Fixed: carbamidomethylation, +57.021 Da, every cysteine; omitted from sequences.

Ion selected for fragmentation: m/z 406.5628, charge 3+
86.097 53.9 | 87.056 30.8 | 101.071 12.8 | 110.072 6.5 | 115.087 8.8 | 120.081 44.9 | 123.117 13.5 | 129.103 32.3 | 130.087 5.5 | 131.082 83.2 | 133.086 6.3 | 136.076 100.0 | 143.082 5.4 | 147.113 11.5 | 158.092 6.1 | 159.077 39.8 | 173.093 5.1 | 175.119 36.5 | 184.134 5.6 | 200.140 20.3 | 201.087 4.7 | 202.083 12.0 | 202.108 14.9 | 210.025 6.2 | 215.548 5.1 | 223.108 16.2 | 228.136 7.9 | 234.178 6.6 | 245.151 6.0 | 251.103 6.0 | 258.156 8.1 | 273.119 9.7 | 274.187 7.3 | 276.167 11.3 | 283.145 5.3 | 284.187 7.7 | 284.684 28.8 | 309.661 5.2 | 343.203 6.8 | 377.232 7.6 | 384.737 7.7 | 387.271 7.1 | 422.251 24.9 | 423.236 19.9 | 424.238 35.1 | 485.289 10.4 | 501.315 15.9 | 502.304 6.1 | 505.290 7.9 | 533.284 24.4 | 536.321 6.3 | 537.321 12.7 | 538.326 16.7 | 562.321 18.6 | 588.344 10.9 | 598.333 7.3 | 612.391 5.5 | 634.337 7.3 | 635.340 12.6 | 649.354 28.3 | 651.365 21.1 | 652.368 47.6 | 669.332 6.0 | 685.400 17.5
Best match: RTFQPSNLVR
Confidence: secure
Runners-up: -
Formula: C53H88N18O15; Bond coverage: 7 of 9; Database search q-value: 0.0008; Measured neutral mass: 1216.667 Da
Annotated peaks:
mz,ion
86.097,Imm-L/I
87.056,Imm-N
101.071,Imm-Q
120.081,Imm-F
158.092,y1-NH3
175.119,y1
258.156,b2
274.187,y2
343.203,y6++
377.232,a3
387.271,y3
501.315,y4
505.290,a4
533.284,b4
588.344,y5
685.400,y6

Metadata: Peptides were produced with trypsin as the protease. Mass spectrometer: Q Exactive HF-X. Fragmentation method: HCD.